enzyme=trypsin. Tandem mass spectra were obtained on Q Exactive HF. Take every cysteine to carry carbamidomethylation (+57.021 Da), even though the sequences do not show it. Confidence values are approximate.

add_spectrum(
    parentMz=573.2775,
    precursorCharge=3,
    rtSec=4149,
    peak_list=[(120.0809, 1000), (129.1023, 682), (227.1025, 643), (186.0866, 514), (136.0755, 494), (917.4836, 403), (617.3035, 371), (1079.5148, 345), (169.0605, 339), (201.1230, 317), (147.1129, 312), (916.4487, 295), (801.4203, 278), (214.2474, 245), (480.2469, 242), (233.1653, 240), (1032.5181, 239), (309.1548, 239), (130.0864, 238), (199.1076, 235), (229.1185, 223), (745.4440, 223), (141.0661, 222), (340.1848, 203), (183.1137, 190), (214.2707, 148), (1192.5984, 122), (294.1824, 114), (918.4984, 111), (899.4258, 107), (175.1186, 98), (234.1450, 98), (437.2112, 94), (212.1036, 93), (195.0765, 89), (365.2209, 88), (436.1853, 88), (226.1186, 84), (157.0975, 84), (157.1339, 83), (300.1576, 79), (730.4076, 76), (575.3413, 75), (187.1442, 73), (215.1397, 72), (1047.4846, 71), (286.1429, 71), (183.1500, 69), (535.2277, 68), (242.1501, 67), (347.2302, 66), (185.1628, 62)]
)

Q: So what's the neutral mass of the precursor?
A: 1716.811 Da, the result of (m/z minus 1.00728) times 3.

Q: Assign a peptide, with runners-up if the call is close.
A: ANNPELYDAIHDAFK
Reliability: 99%
Other contenders: none in contention

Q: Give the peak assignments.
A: 147.1129 (y(1)) | 294.1824 (y(2)) | 365.2209 (y(3)) | 183.1137 (y(3) 2+) | 480.2469 (y(4)) | 617.3035 (y(5)) | 309.1548 (y(5) 2+) | 801.4203 (y(7)) | 916.4487 (y(8)) | 1079.5148 (y(9)) | 1192.5984 (y(10)) | 186.0866 (b(2)) | 129.1023 (y(1)-H2O) | 130.0864 (y(1)-NH3) | 899.4258 (y(8)-NH3) | 169.0605 (b(2)-NH3) | 199.1076 (internal PE-CO) | 212.1036 (internal NP) | 227.1025 (internal PE) | 300.1576 (internal DAI) | 340.1848 (internal PEL) | 437.2112 (internal DAIH) | 120.0809 (F immonium) | 136.0755 (Y immonium)

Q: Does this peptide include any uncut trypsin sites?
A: No missed cleavages.

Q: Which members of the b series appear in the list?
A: b2.

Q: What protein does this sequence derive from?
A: TROVE domain-containing protein (DPMN_153135, A0A9D4FIS4), residues 389 to 403; the same sequence is also encoded elsewhere (other genes: 1).

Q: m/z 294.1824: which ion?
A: m/z 294.1824: y(2), the last 2 residues (FK), charge 1+.